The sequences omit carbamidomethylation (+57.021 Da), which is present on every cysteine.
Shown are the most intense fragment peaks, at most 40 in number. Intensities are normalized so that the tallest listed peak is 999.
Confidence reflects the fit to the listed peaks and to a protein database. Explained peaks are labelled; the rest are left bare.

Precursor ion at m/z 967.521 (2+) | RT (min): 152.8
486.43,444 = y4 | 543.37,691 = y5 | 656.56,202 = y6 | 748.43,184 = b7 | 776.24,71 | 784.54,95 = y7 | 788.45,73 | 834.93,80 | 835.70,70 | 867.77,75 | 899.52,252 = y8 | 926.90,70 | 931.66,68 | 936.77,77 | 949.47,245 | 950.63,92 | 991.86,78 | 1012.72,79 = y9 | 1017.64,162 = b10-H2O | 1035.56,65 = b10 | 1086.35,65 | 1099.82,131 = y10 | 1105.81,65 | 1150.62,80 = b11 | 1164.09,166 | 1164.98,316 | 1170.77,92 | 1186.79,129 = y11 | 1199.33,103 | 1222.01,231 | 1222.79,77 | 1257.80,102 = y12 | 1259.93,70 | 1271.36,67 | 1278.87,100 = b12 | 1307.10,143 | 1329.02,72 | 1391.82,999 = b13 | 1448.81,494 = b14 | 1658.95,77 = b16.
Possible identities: {"[+26.0157]-YGLVAFASSLDQIGPITR": "90%"}
Protein: Glutamyl-tRNA(Gln) amidotransferase subunit A (gatA, O06491) | Location: 201-218 | Species: Bacillus subtilis | Measured neutral mass: 1933.027 Da | Residues the ladder does not order: Y1-F6, P15-I16, T17-R18

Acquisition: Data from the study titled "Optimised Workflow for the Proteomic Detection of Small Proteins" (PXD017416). The origin of the sample is Bacillus subtilis subsp. subtilis str. 168. Experimental condition: strain: 168 trp+; material: cells; extract: trypsin digest; method: LTQ Orbitrap Elite, CID. The peptides result from digestion with trypsin. The experiment used CID for fragmentation. Expect fragment mass errors of up to 0.5 m/z.